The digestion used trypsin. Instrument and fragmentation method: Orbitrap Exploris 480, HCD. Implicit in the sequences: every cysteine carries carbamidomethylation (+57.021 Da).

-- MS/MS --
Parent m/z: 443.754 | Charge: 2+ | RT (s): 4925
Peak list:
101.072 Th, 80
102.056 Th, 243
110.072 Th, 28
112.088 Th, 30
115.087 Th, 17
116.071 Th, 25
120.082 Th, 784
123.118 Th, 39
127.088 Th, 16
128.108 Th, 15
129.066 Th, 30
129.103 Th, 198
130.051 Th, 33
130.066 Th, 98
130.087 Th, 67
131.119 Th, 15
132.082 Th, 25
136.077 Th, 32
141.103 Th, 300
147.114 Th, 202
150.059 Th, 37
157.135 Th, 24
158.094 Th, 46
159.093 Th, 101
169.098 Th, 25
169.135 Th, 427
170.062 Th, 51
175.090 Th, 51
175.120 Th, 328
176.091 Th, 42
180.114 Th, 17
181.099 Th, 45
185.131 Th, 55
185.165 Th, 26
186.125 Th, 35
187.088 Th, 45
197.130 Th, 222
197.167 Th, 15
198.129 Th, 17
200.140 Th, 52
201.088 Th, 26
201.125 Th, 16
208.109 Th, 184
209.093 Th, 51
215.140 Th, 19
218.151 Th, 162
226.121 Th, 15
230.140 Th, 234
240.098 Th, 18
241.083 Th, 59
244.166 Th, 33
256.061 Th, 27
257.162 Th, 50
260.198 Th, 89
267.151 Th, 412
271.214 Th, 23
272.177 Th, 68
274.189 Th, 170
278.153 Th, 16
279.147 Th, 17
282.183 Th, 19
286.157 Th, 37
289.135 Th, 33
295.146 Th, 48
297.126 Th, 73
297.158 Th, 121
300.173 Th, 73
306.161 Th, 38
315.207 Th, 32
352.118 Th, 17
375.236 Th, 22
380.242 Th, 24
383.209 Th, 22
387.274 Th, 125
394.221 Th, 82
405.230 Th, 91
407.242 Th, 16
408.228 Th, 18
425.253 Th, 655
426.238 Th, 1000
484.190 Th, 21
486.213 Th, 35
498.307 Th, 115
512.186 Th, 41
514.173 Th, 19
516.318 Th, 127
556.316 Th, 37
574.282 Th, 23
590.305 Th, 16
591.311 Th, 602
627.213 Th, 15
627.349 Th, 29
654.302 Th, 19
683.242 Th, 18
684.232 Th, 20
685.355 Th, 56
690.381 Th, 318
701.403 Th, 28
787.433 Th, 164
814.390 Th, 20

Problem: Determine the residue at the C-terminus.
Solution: It is arginine (R).

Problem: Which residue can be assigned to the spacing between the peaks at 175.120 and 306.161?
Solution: Delta = 131.041; match: methionine (M) (residue mass 131.040).

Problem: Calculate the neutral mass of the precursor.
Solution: Mass (neutral) 885.493 Da, computed as (m/z − 1.00728) × 2.

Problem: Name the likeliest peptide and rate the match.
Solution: VPVWVMR [confident]

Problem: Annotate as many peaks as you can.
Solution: 175.12: y1 | 306.16: y2 | 405.23: y3 | 591.31: y4 | 690.38: y5 | 787.43: y6 | 394.22: y6++ | 197.13: b2 | 158.09: y1-NH3 | 289.14: y2-NH3 | 574.28: y4-NH3 | 169.14: a2 | 383.21: internal PVW | 112.09: R-NH3 immonium | 159.09: W immonium

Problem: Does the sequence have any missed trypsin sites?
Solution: None were missed.

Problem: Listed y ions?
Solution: y1, y2, y3, y4, y5 and y6.

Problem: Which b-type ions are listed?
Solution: b2.